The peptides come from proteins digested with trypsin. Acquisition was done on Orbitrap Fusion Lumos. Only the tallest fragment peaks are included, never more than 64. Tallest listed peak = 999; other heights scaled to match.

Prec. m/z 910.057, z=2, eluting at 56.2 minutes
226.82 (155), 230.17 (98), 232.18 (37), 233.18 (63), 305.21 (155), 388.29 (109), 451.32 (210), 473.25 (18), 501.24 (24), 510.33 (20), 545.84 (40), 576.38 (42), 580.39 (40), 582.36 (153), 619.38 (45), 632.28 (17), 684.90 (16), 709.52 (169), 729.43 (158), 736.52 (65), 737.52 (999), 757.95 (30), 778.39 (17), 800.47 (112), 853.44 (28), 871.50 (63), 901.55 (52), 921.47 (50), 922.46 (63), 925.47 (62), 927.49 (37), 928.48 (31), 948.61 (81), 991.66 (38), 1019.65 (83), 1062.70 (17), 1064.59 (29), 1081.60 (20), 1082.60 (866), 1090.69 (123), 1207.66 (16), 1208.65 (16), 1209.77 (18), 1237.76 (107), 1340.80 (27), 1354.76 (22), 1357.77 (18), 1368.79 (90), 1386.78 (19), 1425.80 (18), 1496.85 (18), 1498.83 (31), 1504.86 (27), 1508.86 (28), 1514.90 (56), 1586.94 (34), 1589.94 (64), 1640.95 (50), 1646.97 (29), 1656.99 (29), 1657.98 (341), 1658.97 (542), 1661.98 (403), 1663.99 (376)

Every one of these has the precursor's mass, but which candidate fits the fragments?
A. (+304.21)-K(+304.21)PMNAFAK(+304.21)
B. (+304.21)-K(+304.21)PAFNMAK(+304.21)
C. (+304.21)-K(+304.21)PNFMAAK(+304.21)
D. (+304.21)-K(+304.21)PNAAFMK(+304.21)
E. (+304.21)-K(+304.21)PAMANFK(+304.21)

The answer is D. Series b and y, matched ions: 5 for A, 5 for B, 7 for C, 16 for D and 5 for E.

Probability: 99%
Assigned peaks:
- y1, 451.32
- y2, 582.36
- y3, 729.43
- y4, 800.47
- y5, 871.50
- y7, 1082.60
- b1, 737.52
- b3, 948.61
- b4, 1019.65
- b4(2+), 510.33
- b5, 1090.69
- b5(2+), 545.84
- b6, 1237.76
- b6(2+), 619.38
- b7, 1368.79
- b7(2+), 684.90
- a1, 709.52
- a4, 991.66
- a6, 1209.77
- a7, 1340.80
- p-NH3(2+), 901.55
- internal PNAAF, 501.24
- internal PNAAFM, 632.28
- tag ion, 305.21